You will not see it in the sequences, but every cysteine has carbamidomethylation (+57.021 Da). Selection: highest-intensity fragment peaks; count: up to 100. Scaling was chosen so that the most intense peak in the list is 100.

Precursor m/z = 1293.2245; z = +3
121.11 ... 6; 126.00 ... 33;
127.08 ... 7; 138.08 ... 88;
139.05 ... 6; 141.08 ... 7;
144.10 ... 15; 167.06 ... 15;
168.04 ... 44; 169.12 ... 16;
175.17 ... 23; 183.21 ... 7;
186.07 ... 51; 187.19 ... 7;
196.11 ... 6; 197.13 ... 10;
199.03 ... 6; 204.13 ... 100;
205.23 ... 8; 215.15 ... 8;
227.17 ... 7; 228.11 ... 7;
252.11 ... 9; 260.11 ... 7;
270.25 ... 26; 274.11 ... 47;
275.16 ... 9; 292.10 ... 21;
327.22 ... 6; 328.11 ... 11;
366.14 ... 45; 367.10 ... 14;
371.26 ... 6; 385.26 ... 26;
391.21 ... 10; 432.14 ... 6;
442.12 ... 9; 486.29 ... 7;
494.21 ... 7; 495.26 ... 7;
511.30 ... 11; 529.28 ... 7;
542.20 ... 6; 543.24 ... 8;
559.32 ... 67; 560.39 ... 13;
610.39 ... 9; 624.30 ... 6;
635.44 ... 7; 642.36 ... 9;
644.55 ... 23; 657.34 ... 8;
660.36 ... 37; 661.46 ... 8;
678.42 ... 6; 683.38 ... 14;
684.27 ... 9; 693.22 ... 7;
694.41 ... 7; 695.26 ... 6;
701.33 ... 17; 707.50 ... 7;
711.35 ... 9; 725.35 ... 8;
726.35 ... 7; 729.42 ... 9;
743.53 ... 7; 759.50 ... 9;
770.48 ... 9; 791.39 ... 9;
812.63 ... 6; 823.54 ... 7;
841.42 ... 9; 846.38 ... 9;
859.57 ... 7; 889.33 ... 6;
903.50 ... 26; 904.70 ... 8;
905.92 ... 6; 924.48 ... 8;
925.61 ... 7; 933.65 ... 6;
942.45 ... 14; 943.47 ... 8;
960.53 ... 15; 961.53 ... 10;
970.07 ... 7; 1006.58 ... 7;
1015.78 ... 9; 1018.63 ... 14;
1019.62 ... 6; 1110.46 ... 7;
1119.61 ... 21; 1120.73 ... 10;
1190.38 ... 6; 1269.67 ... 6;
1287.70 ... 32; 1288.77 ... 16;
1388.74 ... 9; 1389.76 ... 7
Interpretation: SATPATDGSATPATDGSVT[Phospho]PATDGSIT[Phospho]PATDGSVTPATDR (prob. 15%); alternatively SATPATDGSATPATDGS[Phospho]VT[Phospho]PATDGSITPATDGSVTPATDR (prob. 15%); alternatively SATPATDGSATPAT[Phospho]DGSVT[Phospho]PATDGSITPATDGSVTPATDR (prob. 10%); alternatively SATPATDGSATPATDGSVT[Phospho]PATDGS[Phospho]ITPATDGSVTPATDR (prob. 10%)
The doubt is over which residue is modified.
Ions assigned, assuming the first: 175.17 y1 +R; 391.21 y3 +TD; 196.11 y3^2+; 559.32 y5 +PA; 660.36 y6 +T; 759.50 y7 +V; 846.38 y8 +S; 903.50 y9 +G; 1018.63 y10 +D; 1119.61 y11 +T; 1287.70 y13 +PA; 644.55 y13^2+; 791.39 y15^2+ +IT[Phospho]; 260.11 b3 +SAT; 529.28 b6 +PAT; 701.33 b8 +DG; 859.57 b10 +SA; 960.53 b11 +T; 933.65 b20^2+; 642.36 y6-H2O; 1269.67 y13-H2O; 1006.58 y21-H3PO4^2+; 141.08 b2-H2O; 511.30 b6-H2O; 683.38 b8-H2O; 770.48 b9-H2O; 841.42 b10-H2O; 942.45 b11-H2O; 1110.46 b13-H2O; 924.48 b20-H2O^2+; 560.39 y5 M+1; 661.46 y6 M+1; 904.70 y9 M+1; 943.47 b11-H2O M+1; 961.53 b11 M+1; 1120.73 y11 M+1; 1288.77 y13 M+1

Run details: Source species: Homo sapiens. Recorded for this sample: material: fresh frozen brain tissue; clinical group: normal brain. Acquisition was done on Orbitrap Fusion Lumos. Fragments were measured at unit resolution, so match them within 0.5 m/z.